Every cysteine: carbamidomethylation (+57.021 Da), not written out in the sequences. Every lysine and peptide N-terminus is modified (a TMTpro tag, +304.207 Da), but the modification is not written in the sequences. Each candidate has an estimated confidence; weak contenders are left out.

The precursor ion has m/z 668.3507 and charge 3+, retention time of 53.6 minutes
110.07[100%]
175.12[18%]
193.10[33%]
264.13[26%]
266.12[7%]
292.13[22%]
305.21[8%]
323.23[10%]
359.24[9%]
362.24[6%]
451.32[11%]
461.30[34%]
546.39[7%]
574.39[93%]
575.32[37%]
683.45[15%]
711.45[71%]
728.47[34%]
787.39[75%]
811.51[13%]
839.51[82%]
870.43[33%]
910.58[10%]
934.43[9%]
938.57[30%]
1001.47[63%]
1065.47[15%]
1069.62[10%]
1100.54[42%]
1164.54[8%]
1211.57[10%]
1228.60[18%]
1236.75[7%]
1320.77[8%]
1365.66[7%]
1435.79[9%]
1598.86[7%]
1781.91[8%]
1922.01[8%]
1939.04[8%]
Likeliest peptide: GVLHQVMM(ox)PDSEALR
Estimated probability: 99%
Other candidates: nothing close
Precursor error: +0.1 ppm | Explained intensity: 80% | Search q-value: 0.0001 | Source protein: DnaJ homolog subfamily C member 11 (Dnajc11, A6IUF7) | Protein's organism: Rattus norvegicus | Stretches of unproven order: P9-D10, S11-E12, A13-L14
Fragment annotation: 110.07 -> imm(H) | 175.12 -> y1 | 266.12 -> int. HQ | 305.21 -> intact tag | 359.24 -> y3 | 362.24 -> b1 | 461.30 -> b2 | 546.39 -> a3 | 574.39 -> b3 | 575.32 -> y5 | 683.45 -> a4 | 711.45 -> b4 | 787.39 -> y7 | 811.51 -> a5 | 839.51 -> b5 | 870.43 -> y8-CH4SO | 910.58 -> a6 | 934.43 -> y8 | 938.57 -> b6 | 1001.47 -> y9-CH4SO | 1065.47 -> y9 | 1069.62 -> b7 | 1100.54 -> y10-CH4SO | 1164.54 -> y10 | 1228.60 -> y11-CH4SO | 1365.66 -> y12-CH4SO

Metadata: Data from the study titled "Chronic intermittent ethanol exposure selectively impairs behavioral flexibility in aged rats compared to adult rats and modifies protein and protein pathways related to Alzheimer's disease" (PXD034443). Sample species: Rattus norvegicus. Experimental condition: material: hippocampus; time: aged (70 weeks old at start); tmt mix: ethanol gavage and water gavage rats; fraction: 3. For digestion, trypsin was used. Acquired on Q Exactive HF.